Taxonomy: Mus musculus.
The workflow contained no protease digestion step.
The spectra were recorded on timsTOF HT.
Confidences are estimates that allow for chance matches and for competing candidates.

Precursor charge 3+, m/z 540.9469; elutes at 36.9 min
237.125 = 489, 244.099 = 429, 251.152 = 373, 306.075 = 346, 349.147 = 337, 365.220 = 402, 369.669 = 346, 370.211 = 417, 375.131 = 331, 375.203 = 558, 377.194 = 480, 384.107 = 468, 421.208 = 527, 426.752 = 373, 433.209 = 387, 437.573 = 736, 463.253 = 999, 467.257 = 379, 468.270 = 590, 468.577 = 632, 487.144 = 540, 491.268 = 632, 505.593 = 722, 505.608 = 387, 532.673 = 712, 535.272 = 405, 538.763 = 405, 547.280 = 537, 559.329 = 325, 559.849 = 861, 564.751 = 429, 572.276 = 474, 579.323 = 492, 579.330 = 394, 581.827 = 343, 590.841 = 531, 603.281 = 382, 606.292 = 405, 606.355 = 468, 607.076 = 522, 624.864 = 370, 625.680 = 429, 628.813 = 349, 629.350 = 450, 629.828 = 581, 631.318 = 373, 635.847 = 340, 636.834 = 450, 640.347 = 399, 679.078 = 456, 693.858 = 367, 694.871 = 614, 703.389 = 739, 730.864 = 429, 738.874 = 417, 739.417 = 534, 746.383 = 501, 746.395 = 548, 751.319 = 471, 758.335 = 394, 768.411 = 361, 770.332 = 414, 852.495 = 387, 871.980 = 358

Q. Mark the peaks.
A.
237.125 y2 +FA
365.220 y3 +K
739.417 y6 +FNL
370.211 y6²⁺
852.495 y7 +L
426.752 y7²⁺
559.329 y9²⁺ +KH
746.395 y12²⁺ +NME
375.131 b3 +[Acetyl]-SNM
572.276 b9²⁺
628.813 b10²⁺ +L
487.144 b4-NH3
751.319 b6-H2O
535.272 precursor-NH3³⁺

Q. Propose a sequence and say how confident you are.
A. [Acetyl]-SNMEKHLFNLKFA [secure]

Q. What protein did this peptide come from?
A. Charged multivesicular body protein 1B1 (Chmp1b1, Q99LU0), residues 2 to 14; it is shared, with other genes numbering 1.

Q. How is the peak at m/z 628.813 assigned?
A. The peak at m/z 628.813 is b10²⁺: the first 10 residues (SNMEKHLFNL), charge 2+.